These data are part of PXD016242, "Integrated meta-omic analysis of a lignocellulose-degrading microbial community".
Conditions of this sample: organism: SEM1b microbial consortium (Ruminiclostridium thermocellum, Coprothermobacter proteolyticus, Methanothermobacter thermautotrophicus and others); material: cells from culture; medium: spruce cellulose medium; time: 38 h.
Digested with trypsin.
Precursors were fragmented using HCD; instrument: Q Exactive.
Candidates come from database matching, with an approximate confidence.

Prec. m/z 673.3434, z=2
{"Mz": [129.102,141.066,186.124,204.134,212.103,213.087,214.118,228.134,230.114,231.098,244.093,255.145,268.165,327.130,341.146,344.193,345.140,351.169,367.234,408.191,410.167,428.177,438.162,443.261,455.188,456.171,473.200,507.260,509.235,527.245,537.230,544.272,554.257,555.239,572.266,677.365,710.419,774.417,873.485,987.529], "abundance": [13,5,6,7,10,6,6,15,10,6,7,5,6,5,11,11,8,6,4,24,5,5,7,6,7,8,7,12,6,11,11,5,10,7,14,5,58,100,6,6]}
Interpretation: AGTENVPGIVGM(ox)GK
Reliability: secure
Also possible: nothing close
Modifications: oxidation on M12
Chemical formula: C56H96N16O20S
Calculated mass: 1344.6708 Da
Precursor mass error: +1.1 ppm
Bond coverage: 9 of 13
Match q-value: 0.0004
Protein: Cysteine desulfurase IscS (iscS, A0A1H2SK07)
Position in protein: 236-249
Species: Tepidimicrobium xylanilyticum
Neutral mass: 1344.672 Da
Peak annotations:
y2	204.134
y3	351.169
y4	408.191
y5	507.260
y7	677.365
y8	774.417
y9	873.485
y10	987.529
b3	230.114
b5	473.200
b6	572.266
y1-H2O	129.102
y2-H2O	186.124
y4-CH4SO	344.193
y5-CH4SO	443.261
y8-CH4SO	710.419
b3-H2O	212.103
b4-H2O	341.146
b5-H2O	455.188
b5-NH3	456.171
b6-H2O	554.257
b6-NH3	555.239
a6	544.272
internal TE-H2O	213.087
internal NV	214.118
internal TE	231.098
internal EN	244.093
internal PGI	268.165
internal TEN-H2O	327.130
internal TEN	345.140
internal VPGI	367.234